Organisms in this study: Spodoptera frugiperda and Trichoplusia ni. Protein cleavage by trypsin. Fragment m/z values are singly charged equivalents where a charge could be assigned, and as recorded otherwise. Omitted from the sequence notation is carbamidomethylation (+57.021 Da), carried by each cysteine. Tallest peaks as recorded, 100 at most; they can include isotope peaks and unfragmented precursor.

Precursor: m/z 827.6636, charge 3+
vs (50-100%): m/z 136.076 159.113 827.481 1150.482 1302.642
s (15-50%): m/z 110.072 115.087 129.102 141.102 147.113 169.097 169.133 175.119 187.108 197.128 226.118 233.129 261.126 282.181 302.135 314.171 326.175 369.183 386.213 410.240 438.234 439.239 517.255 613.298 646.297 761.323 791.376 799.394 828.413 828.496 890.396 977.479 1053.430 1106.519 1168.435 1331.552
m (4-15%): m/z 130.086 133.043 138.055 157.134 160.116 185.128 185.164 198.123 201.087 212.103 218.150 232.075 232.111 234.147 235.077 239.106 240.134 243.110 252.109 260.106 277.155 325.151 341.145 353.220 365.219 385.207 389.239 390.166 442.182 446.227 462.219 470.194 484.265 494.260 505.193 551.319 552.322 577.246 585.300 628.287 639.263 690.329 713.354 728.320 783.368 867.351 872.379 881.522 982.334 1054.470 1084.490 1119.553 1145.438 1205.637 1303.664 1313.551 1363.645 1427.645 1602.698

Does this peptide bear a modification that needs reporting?
Negative.

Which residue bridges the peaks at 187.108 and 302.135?
Measured gap 115.027 versus residue mass 115.027: a match to aspartate (D).

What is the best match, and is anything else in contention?
SVDYYNHCEYPYEDEMPNR [confident, 99%]

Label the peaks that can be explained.
  175.12 y1 +R
  386.21 y3 +PN
  517.26 y4 +M
  646.30 y5 +E
  761.32 y6 +D
  1053.43 y8 +YE
  1150.48 y9 +P
  1313.55 y10 +Y
  187.11 b2 +SV
  302.14 b3 +D
  1168.44 b9
  628.29 y5-H2O
  169.10 b2-H2O
  159.11 a2
  390.17 EYP internal
  505.19 PYED internal
  110.07 H immonium
  133.04 C(cam) immonium
  136.08 Y immonium
  160.12 a2+i

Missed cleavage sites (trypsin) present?
None present.

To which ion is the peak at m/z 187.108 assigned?
The peak at m/z 187.108 comes from b2, that is, the first 2 residues (SV), charge 1+.